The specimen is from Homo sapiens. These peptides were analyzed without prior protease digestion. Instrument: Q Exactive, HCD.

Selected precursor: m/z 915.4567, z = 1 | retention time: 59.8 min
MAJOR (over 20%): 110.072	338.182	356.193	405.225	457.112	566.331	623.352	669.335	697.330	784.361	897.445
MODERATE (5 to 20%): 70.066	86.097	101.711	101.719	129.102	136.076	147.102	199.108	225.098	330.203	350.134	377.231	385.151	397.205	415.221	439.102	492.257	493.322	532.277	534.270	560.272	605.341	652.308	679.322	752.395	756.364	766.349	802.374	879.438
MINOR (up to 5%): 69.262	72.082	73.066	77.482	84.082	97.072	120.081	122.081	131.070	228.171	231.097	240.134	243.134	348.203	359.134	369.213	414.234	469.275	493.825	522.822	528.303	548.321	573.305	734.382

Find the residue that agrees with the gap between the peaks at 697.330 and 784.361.
The difference is 87.031, which corresponds to serine (S), residue mass 87.032.

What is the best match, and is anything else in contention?
YEGPLHSL
Reliability: secure, 99%
Other candidates: none close

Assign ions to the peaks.
P immonium: 70.066
L/I immonium: 86.097
H immonium: 110.072
Y immonium: 136.076
HS internal: 225.098
y(3)-H2O: 338.182
PLH internal: 348.203
b(3): 350.134
y(3): 356.193
EGPL internal: 397.205
GPLH internal: 405.225
y(4): 469.275
a(5): 532.277
y(5)-H2O: 548.321
b(5): 560.272
y(5): 566.331
y(6)-H2O: 605.341
y(6): 623.352
a(6): 669.335
b(6)-H2O: 679.322
b(6): 697.330
y(7)-H2O: 734.382
y(7): 752.395
a(7): 756.364
b(7)-H2O: 766.349
b(7): 784.361
prec-H2O: 897.445

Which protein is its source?
Transcription factor 4 (TCF4, P15884), residues 375 to 382.

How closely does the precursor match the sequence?
The error is -0.4 ppm, given a calculated m/z of 915.4571.

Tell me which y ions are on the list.
y3, y4, y5, y6 and y7.

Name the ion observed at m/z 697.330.
Identity of m/z 697.330: b(6) - the first 6 residues (YEGPLH), charge 1+.